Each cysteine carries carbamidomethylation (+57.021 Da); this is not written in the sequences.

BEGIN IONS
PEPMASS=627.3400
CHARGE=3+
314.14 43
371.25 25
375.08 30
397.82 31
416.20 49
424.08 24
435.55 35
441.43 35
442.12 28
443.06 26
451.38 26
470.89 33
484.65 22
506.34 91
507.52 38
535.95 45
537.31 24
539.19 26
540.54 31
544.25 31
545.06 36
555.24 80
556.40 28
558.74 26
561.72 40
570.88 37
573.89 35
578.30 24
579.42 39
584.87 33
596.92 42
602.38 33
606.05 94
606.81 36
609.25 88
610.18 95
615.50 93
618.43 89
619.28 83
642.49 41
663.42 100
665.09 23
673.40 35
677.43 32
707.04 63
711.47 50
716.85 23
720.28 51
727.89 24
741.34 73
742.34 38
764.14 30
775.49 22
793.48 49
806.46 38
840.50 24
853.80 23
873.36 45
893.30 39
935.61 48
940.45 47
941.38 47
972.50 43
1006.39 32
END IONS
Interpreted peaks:
314.14: y3
442.12: y4
555.24: y5
741.34: y6
371.25: y6 2+
940.45: y8
544.25: y9 2+
642.49: y11 2+
707.04: y12 2+
793.48: b7
506.34: b9 2+
663.42: b11 2+
424.08: y4-H2O
537.31: y5-H2O
775.49: b7-H2O
470.89: y8 2+ or b8 2+
556.40: y5 isotope
742.34: y6 isotope
Best match: QILIEPVFAQWIQSAH - near certain, 99%
Modifications: none | Molecular formula: C89H134N22O23 | Monoisotopic mass: 1878.9992 Da | Intensity explained: 30% | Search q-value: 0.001 | Cleavage: one end was not made by the enzyme | Order not shown by the fragments: Q1-I4, P6-V7, S14-H16

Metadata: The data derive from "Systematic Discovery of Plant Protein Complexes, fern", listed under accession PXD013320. This sample is of Ceratopteris richardii origin. Conditions of this sample: run type: fraction series; material: frond extract; extract: native extract, size exclusion chromatography. Protease used: trypsin. Measured on Orbitrap Fusion. Low-resolution MS/MS; allow 0.5 m/z on fragment masses.